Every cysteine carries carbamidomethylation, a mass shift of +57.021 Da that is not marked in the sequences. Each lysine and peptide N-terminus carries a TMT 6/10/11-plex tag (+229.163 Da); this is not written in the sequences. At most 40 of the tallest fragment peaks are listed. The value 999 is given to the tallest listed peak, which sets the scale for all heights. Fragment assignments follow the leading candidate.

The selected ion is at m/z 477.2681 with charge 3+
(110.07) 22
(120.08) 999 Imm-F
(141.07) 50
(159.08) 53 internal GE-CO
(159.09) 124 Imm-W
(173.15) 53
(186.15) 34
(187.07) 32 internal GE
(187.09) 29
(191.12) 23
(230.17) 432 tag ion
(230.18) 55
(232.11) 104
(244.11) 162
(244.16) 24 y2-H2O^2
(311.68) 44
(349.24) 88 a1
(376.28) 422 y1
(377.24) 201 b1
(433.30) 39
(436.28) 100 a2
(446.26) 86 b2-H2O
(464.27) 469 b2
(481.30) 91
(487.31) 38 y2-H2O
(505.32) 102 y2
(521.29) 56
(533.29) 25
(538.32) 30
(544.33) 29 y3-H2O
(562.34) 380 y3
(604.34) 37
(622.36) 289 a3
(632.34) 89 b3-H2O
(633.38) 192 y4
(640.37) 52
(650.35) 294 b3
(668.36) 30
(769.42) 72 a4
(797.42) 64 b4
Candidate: FSWFAGEK (confidence 99%)
Mods: only the fixed ones
Calculated mass: 1428.7807 Da
Error: +1.2 ppm
Intensity explained: 83%
Cleavages seen: 7 of 7
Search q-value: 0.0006
Stretches of unproven order: none

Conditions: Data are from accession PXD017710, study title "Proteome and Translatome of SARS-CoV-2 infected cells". Organism(s): Homo sapiens. Proteins were digested with trypsin. Instrument and fragmentation method: Q Exactive HF, HCD.